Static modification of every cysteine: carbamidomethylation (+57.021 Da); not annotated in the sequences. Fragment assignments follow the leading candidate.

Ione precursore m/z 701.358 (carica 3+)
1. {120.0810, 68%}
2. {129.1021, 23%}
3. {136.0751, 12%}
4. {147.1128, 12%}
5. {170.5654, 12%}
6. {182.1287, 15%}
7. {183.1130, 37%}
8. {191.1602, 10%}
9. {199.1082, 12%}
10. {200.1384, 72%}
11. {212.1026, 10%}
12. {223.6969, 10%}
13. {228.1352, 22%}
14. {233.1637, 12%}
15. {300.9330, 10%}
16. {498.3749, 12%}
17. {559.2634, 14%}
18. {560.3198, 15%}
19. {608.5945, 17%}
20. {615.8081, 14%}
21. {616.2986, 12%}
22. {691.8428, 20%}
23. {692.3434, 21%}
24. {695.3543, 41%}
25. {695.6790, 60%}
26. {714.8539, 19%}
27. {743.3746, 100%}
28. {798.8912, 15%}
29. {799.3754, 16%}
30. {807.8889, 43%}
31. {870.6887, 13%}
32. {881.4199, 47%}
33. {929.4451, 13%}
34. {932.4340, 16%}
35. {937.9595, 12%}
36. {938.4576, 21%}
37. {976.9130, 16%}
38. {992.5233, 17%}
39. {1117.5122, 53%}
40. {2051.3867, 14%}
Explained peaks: 120.0810 (imm. F), 129.1021 (y1-H2O), 147.1128 (y1), 199.1082 (internal-PT), 200.1384 (a2), 228.1352 (b2), 559.2634 (y9^2), 560.3198 (y4), 615.8081 (y10^2), 695.3543 (parent-H2O^3), 695.6790 (parent-NH3^3), 714.8539 (y12^2), 743.3746 (y13^2), 798.8912 (y14-H2O^2), 799.3754 (y14-NH3^2), 807.8889 (y14^2), 881.4199 (y15^2), 929.4451 (y16-NH3^2), 932.4340 (y7), 937.9595 (y16^2), 938.4576 (y16^2 13C), 1117.5122 (y9)
Best hit: QVIFEGPTLGQQEDQERK [firm]
PTMs: none | Calculated monoisotopic mass: 2101.0440 Da | Explained intensity: 72% | Protein match: Na(+)/citrate cotransporter (SLC13A5, Q86YT5) | Position in protein: 185-202 | Protein's organism: Homo sapiens | Precursor neutral mass: 2101.052 Da | Order not fixed by the main ion series: Q1-V2, P7-T8, G10-Q11, Q12-D14, Q15-R17

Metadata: Sample organism: Homo sapiens. Recorded for this sample: method: Q Exactive, LC-MS/MS. Peptide fragmentation: HCD.